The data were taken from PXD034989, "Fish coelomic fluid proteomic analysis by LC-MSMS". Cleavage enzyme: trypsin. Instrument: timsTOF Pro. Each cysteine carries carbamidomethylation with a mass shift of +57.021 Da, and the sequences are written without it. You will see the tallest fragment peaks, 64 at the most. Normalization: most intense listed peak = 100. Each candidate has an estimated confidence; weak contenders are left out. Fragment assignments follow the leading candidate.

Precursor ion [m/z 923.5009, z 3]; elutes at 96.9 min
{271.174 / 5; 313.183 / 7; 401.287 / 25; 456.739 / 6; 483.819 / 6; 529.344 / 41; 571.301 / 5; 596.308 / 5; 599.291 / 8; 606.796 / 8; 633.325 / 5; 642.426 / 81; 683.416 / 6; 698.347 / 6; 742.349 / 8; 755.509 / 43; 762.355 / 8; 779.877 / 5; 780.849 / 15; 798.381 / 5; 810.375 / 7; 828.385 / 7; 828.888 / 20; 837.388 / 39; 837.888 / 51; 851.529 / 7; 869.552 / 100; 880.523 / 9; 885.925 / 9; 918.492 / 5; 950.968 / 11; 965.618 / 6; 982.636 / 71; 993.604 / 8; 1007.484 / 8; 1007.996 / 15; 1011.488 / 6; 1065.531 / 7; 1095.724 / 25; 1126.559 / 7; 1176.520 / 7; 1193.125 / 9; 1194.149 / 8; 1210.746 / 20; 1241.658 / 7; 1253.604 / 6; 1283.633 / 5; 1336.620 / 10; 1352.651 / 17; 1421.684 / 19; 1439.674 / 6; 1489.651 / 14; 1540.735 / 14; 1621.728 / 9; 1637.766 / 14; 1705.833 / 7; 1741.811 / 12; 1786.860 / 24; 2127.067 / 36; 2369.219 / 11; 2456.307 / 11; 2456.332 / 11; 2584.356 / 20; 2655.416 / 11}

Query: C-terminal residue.
R = arginine.

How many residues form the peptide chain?
25 residues in total.

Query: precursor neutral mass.
A neutral mass of 2767.481 Da follows from (m/z − 1.00728) × 3.

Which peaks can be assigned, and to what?
401.287 is y3, 529.344 is y4, 642.426 is y5, 755.509 is y6, 869.552 is y7, 982.636 is y8, 1095.724 is y9, 1210.746 is y10, 1193.125 is y21^2, 2456.307 is y22, 2584.356 is y23, 2655.416 is y24, 313.183 is b3, 606.796 is b11^2, 1283.633 is b12, 779.877 is b15^2, 837.388 is b16^2, 1786.860 is b17, 1007.484 is b19^2, 2127.067 is b20, 271.174 is y2-NH3, 965.618 is y8-NH3, 1352.651 is b13-H2O, 1439.674 is b14-H2O, 1540.735 is b15-H2O, 828.385 is b16-H2O^2, 837.888 is b16^2 isotope

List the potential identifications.
* LAQANIYHVDSASSTDILNLIQLLR, 99%

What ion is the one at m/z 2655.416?
m/z 2655.416: y24, the last 24 residues (AQANIYHVDSASSTDILNLIQLLR), charge 1+.

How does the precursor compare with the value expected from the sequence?
The deviation from the calculated m/z of 923.5029 is -2.2 ppm.

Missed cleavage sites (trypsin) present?
There are none.